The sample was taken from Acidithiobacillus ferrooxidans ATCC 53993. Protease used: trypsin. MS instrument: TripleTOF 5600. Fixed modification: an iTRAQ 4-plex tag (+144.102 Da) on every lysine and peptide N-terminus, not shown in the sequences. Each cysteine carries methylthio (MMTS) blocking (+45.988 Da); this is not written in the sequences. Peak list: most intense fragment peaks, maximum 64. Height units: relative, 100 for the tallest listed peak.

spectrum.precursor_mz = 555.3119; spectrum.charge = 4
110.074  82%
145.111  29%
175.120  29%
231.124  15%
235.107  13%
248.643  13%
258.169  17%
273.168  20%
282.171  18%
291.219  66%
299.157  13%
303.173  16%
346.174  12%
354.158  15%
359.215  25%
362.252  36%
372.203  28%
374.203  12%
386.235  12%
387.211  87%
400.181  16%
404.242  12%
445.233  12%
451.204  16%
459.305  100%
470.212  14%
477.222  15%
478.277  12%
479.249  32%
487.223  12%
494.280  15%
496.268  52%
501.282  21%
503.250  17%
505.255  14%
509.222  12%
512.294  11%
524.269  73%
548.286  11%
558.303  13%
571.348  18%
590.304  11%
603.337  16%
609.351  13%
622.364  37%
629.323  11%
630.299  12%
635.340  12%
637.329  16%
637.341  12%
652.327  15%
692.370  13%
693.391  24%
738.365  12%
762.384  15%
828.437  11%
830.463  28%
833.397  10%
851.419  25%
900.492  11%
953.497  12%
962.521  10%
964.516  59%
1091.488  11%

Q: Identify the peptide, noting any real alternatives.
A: GANHIVVTLTTHHAYPAK (0.99)

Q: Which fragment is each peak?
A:
362.252  y2
459.305  y3
622.364  y4
830.463  y6
273.168  b2
387.211  b3
524.269  b4
964.516  b17²⁺
303.173  y4-NH3²⁺
359.215  a3
235.107  AY internal
477.222  TTHH internal
509.222  HHAY internal
145.111  cleaved tag

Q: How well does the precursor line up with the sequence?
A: Computed m/z 555.3138, giving -3.5 ppm error.

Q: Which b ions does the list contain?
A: b2, b3, b4 and b17.

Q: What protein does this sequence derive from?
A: Probable periplasmic serine endoprotease DegP-like (DN052_10560, A0A2W1KEG6), residues 146 to 163.